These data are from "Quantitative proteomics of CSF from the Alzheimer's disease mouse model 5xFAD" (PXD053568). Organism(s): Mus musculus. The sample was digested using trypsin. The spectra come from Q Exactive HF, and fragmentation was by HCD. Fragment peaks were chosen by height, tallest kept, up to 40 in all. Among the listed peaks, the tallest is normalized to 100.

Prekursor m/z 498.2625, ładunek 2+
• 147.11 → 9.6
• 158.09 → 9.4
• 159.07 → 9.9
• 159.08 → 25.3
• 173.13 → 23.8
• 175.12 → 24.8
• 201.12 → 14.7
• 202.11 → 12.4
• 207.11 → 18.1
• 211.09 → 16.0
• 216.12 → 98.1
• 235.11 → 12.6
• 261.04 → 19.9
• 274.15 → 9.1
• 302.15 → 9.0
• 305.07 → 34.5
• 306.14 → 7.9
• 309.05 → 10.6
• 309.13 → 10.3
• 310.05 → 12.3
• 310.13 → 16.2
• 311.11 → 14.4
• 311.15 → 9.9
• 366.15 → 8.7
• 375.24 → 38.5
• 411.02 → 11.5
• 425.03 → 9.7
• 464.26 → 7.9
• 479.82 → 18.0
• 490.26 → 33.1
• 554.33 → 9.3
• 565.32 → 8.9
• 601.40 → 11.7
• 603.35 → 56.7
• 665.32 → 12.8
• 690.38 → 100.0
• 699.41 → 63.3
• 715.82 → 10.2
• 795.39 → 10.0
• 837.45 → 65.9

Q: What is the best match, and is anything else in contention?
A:
- SAFSLDLSR (0.99)

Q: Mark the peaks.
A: {"158.09": "y1-NH3", "159.08": "b2", "175.12": "y1", "306.14": "b3", "375.24": "y3", "490.26": "y4", "603.35": "y5", "690.38": "y6", "837.45": "y7"}

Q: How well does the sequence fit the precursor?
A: Using the theoretical m/z of 498.2615, one obtains an error of +2.1 ppm.

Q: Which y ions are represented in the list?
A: y1, y3, y4, y5, y6 and y7.